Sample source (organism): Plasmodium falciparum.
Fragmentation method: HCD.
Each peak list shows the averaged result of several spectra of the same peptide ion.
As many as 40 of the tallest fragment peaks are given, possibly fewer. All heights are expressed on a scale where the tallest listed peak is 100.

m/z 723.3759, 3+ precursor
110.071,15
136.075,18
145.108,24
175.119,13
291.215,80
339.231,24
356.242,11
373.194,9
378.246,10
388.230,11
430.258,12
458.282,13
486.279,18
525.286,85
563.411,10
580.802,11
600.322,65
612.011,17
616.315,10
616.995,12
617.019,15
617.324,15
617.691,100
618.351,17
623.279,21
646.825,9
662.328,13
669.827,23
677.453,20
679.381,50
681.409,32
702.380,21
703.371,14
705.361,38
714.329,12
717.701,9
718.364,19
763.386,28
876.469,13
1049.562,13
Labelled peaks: 291.215 -> y1, 563.411 -> y2, 677.453 -> y3, 339.231 -> y3^2, 1049.562 -> y6, 525.286 -> y6^2, 646.825 -> y8^2, 703.371 -> y9^2, 373.194 -> b2, 486.279 -> b3, 600.322 -> b4, 763.386 -> b5, 876.469 -> b6, 388.230 -> y4-NH3^2, 580.802 -> y7-H2O^2, 458.282 -> a3, 717.701 -> precursor-NH3^3, 136.075 -> imm(Y), 145.108 -> cleaved tag
Interpretation: (itraq4)-NNLNYINEPC(cam)DNK(itraq4)K(itraq4) [0.99]
Modified residues: an iTRAQ 4-plex tag on the N-terminus, carbamidomethylation on C10, an iTRAQ 4-plex tag on K13 and an iTRAQ 4-plex tag on K14
Monoisotopic mass: 2167.1057 Da
Share of listed intensity explained: 50%
Bonds covered: 9 of 13